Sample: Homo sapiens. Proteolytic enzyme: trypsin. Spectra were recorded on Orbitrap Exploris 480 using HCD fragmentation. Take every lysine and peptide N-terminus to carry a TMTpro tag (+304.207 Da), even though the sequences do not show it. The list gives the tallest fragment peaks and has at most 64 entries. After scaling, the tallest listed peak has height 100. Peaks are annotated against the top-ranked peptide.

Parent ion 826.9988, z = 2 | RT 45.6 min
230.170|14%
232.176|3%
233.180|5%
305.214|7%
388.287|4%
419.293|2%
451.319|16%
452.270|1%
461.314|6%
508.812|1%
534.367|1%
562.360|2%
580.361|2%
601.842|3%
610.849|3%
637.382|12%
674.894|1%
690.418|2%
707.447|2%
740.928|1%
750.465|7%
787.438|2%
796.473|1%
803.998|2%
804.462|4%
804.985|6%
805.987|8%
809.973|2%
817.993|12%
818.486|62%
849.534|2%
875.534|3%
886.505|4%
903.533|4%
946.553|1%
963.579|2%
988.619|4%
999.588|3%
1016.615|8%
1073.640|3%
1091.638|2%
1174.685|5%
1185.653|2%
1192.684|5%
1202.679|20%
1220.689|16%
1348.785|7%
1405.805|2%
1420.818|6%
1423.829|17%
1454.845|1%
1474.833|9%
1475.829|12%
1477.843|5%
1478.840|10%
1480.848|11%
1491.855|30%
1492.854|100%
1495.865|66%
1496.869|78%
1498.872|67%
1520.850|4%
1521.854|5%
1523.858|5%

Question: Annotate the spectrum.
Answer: 451.319 [y1 +K], 580.361 [y2 +E], 637.382 [y3 +G], 750.465 [y4 +L], 849.534 [y5 +V], 963.579 [y6 +N], 1091.638 [y7 +Q], 1192.684 [y8 +T], 461.314 [b1 +R], 562.360 [b2 +T], 690.418 [b3 +Q], 804.462 [b4 +N], 903.533 [b5 +V], 452.270 [b5^2+], 1016.615 [b6 +L], 508.812 [b6^2+], 1073.640 [b7 +G], 1202.679 [b8 +E], 601.842 [b8^2+], 946.553 [y6-NH3], 787.438 [b4-NH3], 886.505 [b5-NH3], 999.588 [b6-NH3], 1185.653 [b8-NH3], 534.367 [a2], 875.534 [a5], 988.619 [a6], 1174.685 [a8], 817.993 [precursor-H2O^2+], 818.486 [precursor-NH3^2+], 305.214 [whole tag]

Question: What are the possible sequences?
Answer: {"RTQNVLGEK": "99%"}

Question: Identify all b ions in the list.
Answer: b1, b2, b3, b4, b5, b6, b7 and b8.

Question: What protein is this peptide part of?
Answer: Small ribosomal subunit protein uS3 (RPS3, P23396), residues 54 to 62.

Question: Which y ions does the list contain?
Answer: y1, y2, y3, y4, y5, y6, y7 and y8.